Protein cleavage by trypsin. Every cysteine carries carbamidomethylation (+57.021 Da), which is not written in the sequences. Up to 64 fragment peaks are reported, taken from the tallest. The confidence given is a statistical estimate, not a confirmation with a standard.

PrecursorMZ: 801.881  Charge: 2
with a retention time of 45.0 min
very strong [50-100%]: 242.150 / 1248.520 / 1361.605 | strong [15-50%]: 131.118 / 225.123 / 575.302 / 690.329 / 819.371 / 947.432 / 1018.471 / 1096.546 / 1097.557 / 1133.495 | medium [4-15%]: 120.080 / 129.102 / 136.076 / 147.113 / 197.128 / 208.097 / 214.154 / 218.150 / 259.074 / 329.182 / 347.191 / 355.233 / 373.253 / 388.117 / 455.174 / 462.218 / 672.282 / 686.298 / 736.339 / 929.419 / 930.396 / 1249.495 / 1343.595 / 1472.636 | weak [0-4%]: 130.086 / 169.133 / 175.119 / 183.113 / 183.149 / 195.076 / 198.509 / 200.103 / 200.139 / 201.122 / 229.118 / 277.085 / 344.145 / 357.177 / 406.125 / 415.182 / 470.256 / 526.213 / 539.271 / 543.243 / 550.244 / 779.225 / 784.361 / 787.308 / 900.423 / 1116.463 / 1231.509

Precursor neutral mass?
It comes to 1601.747 Da, via (m/z − 1.00728) × 2.

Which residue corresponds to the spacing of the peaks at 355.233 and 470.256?
The peaks are 115.023 apart, matching aspartate (D) with residue mass 115.027.

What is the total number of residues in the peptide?
14 residues.

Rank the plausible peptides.
1. LQLDDAQEDLDEAK (0.99)

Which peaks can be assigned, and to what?
y12 (1361.605); b2 (242.150); y11 (1248.520); y9 (1018.471); y10 (1133.495); b2-NH3 (225.123); y7 (819.371); y5 (575.302); y6 (690.329); y8 (947.432); y8-NH3 (930.396); y4 (462.218); y2 (218.150); y1-H2O (129.102); y1 (147.113); a2 (214.154); b3 (355.233); y13-NH3 (1472.636); y3 (347.191); y3-H2O (329.182); y8-H2O (929.419); y12-H2O (1343.595); internal-QLD (357.177); internal-LDDA (415.182); y1-NH3 (130.086); y10-NH3 (1116.463); internal-LDD (344.145); internal-LD (229.118); y2-NH3 (201.122); internal-AQ (200.103); b4 (470.256); y2-H2O (200.139)
Likely co-fragmented peptide: EM[+15.9949]EVPVTIYSSDSK/2 at m/z 800.87, with b2 (277.085); b3 (406.125); y6 (686.298); y8 (900.423); y10 (1096.546)